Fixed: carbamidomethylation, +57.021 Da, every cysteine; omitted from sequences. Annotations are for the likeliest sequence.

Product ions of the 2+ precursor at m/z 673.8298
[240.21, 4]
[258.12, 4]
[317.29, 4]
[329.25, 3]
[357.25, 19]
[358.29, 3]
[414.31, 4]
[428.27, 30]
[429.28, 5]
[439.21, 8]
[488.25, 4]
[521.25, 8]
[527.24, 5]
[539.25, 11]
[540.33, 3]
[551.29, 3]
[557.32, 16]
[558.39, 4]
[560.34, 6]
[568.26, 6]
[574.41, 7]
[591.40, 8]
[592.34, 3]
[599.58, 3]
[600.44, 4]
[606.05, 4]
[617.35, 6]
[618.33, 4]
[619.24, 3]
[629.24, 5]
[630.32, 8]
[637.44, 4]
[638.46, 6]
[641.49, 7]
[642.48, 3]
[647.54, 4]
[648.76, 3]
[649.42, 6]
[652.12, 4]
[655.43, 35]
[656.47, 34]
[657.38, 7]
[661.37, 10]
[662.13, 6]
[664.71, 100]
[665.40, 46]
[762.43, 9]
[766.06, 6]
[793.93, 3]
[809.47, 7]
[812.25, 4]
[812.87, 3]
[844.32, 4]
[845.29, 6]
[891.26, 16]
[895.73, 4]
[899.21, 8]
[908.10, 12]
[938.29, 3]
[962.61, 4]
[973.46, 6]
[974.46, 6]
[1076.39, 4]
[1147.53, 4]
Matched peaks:
mz,ion
521.25,y(5)
649.42,y(6)
762.43,y(7)
891.26,y(8)
962.61,y(9)
1076.39,y(10)
539.25,y(10)++
1147.53,y(11)
439.21,b(5)-NH3
568.26,b(6)-NH3
809.47,b(8)-NH3
357.25,a(4)
428.27,a(5)
557.32,a(6)
664.71,precursor-H2O++
Peptide candidates: {"QAANAELQEASSK": "99%"}
Modified residues: none; Chemical formula: C54H91N17O23; Precursor mass error: -1.7 ppm; Share of listed intensity explained: 42%; Backbone bonds with an ion: 7 of 12; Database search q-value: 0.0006; Observed mass: 1345.645 Da; Order not shown by the fragments: Q1-A2, E9-K13

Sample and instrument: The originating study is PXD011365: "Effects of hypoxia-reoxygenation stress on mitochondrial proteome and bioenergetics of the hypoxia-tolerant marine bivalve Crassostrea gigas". Source organism: Magallana gigas. The study asks how hypoxia-reoxygenation stress changes mitochondrial function and the mitochondrial proteome and phosphoproteome of the hypoxia-tolerant Pacific oyster. Gill mitochondria from oysters exposed to normoxia (control), 24 h hypoxia, or hypoxia followed by 1 h reoxygenation were analysed. Total mitochondrial proteome (n=3 per condition) and phosphoprotein-enriched fractions (n=5 per condition) were measured. Sample conditions: material: gill mitochondria; extract: phosphoprotein-enriched mitochondrial proteins. The peptides result from digestion with trypsin. Fragment tolerance: 0.5 m/z.